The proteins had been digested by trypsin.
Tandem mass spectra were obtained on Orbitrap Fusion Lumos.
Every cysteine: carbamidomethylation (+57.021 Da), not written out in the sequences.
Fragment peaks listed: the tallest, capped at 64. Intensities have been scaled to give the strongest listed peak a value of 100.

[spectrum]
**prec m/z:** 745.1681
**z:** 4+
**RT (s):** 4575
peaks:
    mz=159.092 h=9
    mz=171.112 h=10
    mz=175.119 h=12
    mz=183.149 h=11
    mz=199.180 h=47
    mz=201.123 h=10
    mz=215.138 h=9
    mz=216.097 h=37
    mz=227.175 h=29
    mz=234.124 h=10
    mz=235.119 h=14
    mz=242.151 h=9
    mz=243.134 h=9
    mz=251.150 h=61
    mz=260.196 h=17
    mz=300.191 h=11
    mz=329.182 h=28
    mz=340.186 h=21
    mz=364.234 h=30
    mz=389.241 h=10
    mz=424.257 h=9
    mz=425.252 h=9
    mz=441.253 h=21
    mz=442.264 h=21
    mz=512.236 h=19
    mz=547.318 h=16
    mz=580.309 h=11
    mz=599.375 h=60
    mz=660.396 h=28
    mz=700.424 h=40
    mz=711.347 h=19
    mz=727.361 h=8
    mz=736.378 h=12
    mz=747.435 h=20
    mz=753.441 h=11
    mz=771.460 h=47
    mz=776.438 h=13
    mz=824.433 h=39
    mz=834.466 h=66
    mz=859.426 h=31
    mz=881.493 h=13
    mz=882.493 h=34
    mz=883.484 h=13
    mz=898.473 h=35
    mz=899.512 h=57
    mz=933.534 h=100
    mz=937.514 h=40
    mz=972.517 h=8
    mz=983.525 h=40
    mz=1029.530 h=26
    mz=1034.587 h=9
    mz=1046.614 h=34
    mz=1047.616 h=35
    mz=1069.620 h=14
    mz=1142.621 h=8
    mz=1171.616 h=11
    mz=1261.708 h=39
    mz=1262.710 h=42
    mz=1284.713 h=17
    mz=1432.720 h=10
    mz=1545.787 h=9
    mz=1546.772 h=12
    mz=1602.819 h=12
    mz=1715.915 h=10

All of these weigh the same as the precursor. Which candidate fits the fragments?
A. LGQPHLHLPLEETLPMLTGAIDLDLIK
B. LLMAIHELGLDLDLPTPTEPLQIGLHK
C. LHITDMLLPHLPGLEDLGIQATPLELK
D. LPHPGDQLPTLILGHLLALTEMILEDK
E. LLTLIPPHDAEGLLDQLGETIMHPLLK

Final answer: C, LHITDMLLPHLPGLEDLGIQATPLELK. b and y ion matches: 2 for A, 4 for B, 18 for C, 0 for D and 2 for E.

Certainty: 0.99
Assigned peaks: y2 (260.196); y3 (389.241); y5 (599.375); y5 2+ (300.191); y6 (700.424); y7 (771.460); y8 (899.512); y10 (1069.620); b2 (251.150); b3 (364.234); b5 (580.309); b6 (711.347); b7 (824.433); b8 (937.514); b11 (1284.713); b14 2+ (776.438); b16 2+ (898.473); b18 2+ (983.525); y8-NH3 (882.493); y8-H2O 2+ (441.253); internal GL (171.112); internal IT (215.138); internal PH (235.119); internal IQ (242.151); internal LE (243.134); internal PLE (340.186); internal PGLED (512.236)
Looks chimeric with: LISQIVSSITASLR/2 at m/z 744.44, with y1 (175.119); b2 (227.175); b4 (442.264); y5 (547.318); y7 (747.435); y8 (834.466); y9 (933.534); y10 (1046.614); y12 (1261.708)